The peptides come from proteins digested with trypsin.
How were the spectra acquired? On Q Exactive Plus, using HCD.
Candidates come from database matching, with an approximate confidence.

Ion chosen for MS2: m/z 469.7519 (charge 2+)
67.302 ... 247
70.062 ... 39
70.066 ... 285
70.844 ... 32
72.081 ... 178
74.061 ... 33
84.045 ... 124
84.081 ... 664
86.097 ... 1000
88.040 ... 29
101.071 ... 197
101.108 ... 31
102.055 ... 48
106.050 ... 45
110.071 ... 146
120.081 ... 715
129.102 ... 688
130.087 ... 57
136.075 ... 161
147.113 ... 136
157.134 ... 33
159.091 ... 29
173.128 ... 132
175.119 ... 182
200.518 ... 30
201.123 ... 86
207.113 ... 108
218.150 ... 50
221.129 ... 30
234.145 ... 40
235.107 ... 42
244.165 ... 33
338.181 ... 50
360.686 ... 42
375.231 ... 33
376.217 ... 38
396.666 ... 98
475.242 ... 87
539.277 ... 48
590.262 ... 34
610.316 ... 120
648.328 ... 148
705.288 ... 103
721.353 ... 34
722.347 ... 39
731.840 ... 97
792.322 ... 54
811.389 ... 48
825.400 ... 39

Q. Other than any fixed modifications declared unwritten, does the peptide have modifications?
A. None.

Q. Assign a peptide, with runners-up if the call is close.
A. LSQAYGTAK (99%)

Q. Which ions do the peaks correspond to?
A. 74.061 (immonium T); 84.045 (immonium Q-NH3); 84.081 (immonium K-NH3); 86.097 (immonium L/I); 101.071 (immonium Q); 101.108 (immonium K); 129.102 (y1-H2O); 130.087 (y1-NH3); 136.075 (immonium Y); 147.113 (y1); 173.128 (a2); 201.123 (b2); 218.150 (y2); 360.686 (y7-H2O 2+); 376.217 (y4); 539.277 (y5); 610.316 (y6); 721.353 (b7); 825.400 (y8)

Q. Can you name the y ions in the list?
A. y1, y2, y4, y5, y6 and y8.

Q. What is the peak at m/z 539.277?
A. The peak at m/z 539.277 is the ion y5, which here means the last 5 residues (YGTAK), charge 1+.

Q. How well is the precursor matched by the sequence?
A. The deviation from the calculated m/z of 469.7507 is +2.5 ppm.